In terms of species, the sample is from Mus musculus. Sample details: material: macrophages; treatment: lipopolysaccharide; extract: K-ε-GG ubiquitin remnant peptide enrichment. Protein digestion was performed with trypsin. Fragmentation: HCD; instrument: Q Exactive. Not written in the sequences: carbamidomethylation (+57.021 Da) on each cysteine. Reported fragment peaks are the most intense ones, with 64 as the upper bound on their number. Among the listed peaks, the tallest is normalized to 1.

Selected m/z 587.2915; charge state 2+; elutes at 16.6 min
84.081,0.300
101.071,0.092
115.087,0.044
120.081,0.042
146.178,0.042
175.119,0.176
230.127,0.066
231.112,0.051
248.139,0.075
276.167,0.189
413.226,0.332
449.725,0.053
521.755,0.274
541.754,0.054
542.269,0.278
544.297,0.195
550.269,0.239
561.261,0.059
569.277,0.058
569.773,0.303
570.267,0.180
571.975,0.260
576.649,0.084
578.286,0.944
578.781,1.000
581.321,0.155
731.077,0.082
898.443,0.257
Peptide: QFNK[+114.0429]EHTR
Assignment confidence: near certain
Could also be: none found
Modified residues: a diglycine remnant of ubiquitin on K4; Formula: C49H76N18O16; Precursor error: -0.2 ppm; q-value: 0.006; Precursor neutral mass: 1172.568 Da; Stretches of unproven order: Q1-F2, N3-K4
Assigned peaks: a1 at 101.071, imm. F at 120.081, y1 at 175.119, a2 at 248.139, y2 at 276.167, y3 at 413.226, y6 2+ at 449.725, y4 at 542.269, p-H2O 2+ at 578.286, p-NH3 2+ at 578.781, y6 at 898.443